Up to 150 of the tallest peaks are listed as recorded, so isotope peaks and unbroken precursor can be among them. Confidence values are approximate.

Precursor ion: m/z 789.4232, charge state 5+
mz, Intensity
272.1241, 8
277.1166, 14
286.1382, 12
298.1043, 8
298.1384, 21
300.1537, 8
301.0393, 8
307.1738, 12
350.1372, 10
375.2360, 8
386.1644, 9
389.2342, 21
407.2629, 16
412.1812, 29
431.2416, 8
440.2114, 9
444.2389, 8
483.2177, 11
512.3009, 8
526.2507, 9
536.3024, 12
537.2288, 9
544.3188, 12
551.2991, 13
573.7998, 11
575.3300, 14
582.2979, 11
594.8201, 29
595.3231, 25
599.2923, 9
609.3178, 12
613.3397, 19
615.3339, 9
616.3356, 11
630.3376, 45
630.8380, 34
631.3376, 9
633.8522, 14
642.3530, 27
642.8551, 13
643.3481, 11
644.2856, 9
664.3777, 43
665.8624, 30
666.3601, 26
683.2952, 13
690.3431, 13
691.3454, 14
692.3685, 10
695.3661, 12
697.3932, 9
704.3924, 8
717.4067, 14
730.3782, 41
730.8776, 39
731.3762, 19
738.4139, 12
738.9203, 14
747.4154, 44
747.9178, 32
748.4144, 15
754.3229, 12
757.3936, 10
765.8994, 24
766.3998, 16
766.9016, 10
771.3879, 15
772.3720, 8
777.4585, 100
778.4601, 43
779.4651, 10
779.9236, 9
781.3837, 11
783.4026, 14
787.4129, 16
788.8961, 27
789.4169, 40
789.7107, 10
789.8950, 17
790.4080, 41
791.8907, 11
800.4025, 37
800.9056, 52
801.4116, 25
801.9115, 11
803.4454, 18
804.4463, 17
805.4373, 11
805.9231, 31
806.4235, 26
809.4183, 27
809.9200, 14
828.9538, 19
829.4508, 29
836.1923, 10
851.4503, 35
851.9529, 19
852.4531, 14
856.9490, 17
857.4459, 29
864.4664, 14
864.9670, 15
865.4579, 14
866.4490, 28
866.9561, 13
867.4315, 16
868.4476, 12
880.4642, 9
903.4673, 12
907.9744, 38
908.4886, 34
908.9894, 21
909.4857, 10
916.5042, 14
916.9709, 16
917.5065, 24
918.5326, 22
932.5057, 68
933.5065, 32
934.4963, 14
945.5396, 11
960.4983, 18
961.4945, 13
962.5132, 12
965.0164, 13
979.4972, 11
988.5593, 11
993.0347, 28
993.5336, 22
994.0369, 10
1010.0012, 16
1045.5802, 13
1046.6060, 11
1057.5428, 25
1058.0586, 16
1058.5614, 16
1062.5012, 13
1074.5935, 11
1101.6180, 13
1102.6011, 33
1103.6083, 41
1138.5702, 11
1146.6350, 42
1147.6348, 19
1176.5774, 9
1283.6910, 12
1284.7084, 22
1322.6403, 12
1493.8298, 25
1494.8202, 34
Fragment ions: [(407.2629, "y3"), (536.3024, "y4"), (932.5057, "y8"), (1045.5802, "y9"), (1146.6350, "y10"), (1283.6910, "y11"), (642.3530, "y11++"), (1493.8298, "y13"), (747.4154, "y13++"), (828.9538, "y14++"), (864.4664, "y15++"), (907.9744, "y16++"), (643.3481, "y17+++"), (993.0347, "y18++"), (1057.5428, "y19++"), (738.4139, "y20+++"), (551.2991, "b5"), (664.3777, "b6"), (777.4585, "b7"), (389.2342, "b7++"), (945.5396, "b9"), (1074.5935, "b10"), (594.8201, "b11++"), (630.3376, "b12++"), (665.8624, "b13++"), (444.2389, "b13+++"), (730.3782, "b14++"), (765.8994, "b15++"), (809.4183, "b16++"), (633.8522, "y11-NH3++"), (738.9203, "y13-NH3++"), (757.3936, "b15-NH3++"), (800.4025, "b16-H2O++"), (800.9056, "b16-NH3++"), (856.9490, "b17-H2O++"), (857.4459, "b17-NH3++"), (789.4169, "precursor^5"), (272.1241, "int AAE"), (277.1166, "int EF"), (286.1382, "int VEG"), (298.1384, "int PAE"), (300.1537, "int EGL"), (386.1644, "int AENA"), (412.1812, "int PAEN"), (483.2177, "int PAENA"), (526.2507, "int PEAVE"), (595.3231, "b11++ iso1"), (630.8380, "b12++ iso1"), (631.3376, "b12++ iso2"), (642.8551, "y11++ iso1"), (666.3601, "b13++ iso1"), (730.8776, "b14++ iso1"), (731.3762, "b14++ iso2"), (747.9178, "y13++ iso1"), (748.4144, "y13++ iso2"), (766.3998, "b15++ iso1"), (766.9016, "b15++ iso2"), (778.4601, "b7 iso1"), (779.4651, "b7 iso2"), (801.4116, "b16-NH3++ iso1"), (801.9115, "b16-NH3++ iso2"), (809.9200, "b16++ iso1"), (829.4508, "y14++ iso1"), (864.9670, "y15++ iso1"), (933.5065, "y8 iso1"), (993.5336, "y18++ iso1"), (994.0369, "y18++ iso2"), (1147.6348, "y10 iso1")]
Assignment: KGHDLLLPAENAAEASLVEGLSAYPIHTLPEAVEFLK
Probability: 0.99
Could also be: none
Modified residues: none | Molecular formula: C180H284N44O55 | Monoisotopic mass: 3942.0779 Da | Error: +0.4 ppm | Share of listed intensity explained: 56% | From protein: AAA+ ATPase domain-containing protein (NITMOv2_2237, A0A0K2GCH9) | Location: 130-166

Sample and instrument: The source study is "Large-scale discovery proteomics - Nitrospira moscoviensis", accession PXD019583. The origin of the sample is Nitrospira moscoviensis. Experimental condition: run type: fraction series; strain: M-1; genome: NZ_CP011801.1; material: cells; medium: NOB mineral salts medium with nitrite; setting: membrane bioreactor, steady state; extract: soluble protein fraction, high pH reversed-phase fractionated; fraction: high pH fraction 6. Digestion was done with trypsin. What were the spectra measured on? Q Exactive.